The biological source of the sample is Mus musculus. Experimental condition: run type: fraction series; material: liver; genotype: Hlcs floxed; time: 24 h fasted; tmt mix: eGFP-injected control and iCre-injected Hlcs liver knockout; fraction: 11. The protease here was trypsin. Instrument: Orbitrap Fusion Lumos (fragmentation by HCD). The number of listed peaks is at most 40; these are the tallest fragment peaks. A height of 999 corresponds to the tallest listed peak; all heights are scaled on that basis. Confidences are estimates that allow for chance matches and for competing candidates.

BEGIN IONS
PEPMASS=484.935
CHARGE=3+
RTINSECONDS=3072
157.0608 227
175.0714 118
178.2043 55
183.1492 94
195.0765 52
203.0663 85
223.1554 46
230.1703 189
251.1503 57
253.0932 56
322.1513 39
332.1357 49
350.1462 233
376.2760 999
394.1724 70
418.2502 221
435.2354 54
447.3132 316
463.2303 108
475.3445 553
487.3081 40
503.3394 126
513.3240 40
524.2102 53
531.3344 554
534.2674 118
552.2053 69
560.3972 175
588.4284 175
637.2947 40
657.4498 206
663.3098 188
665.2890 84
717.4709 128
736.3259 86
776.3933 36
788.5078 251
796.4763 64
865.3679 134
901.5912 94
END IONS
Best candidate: SDPDHLAELVK(tmt) [99%]
Elemental formula: C61[13C]4H106N15[15N]O21
Monoisotopic mass: 1451.7823 Da
Measured neutral mass: 1451.783 Da
Stretches of unproven order: S1-D2, P3-H5
Ions assigned: 175.0714 = a2 | 203.0663 = b2 | 223.1554 = HL-CO internal | 230.1703 = cleaved tag | 251.1503 = HL internal | 253.0932 = DH internal | 350.1462 = PDH internal | 376.2760 = y1 | 463.2303 = PDHL internal | 475.3445 = y2 | 524.2102 = a5 | 534.2674 = PDHLA internal | 552.2053 = b5 | 588.4284 = y3 | 637.2947 = a6 | 663.3098 = PDHLAE internal | 665.2890 = b6 | 717.4709 = y4 | 736.3259 = b7 | 788.5078 = y5 | 865.3679 = b8 | 901.5912 = y6